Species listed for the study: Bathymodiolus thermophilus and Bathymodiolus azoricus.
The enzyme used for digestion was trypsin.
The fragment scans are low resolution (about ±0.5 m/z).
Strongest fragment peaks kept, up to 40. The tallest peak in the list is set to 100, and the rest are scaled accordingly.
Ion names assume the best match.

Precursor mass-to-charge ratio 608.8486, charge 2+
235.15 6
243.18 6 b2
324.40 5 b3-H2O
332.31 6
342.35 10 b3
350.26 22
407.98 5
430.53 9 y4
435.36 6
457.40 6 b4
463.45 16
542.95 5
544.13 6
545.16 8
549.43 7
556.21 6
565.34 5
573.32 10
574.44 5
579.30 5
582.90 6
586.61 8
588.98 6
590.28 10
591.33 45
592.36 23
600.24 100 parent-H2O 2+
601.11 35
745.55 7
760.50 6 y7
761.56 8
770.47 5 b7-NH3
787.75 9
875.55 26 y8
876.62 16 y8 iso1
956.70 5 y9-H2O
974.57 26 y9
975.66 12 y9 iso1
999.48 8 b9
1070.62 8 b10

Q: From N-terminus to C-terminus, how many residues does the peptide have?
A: Peptide length = 11 residues.

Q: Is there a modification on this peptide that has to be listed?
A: No, there is none to report.

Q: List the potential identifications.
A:
1. NKVDSKDIVAK (99%)

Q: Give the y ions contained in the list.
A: y4, y7, y8 and y9.

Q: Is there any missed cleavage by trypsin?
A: 2, after K2 and K6.

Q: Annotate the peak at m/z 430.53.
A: Peak at m/z 430.53, assigned y4: the last 4 residues (IVAK), charge 1+.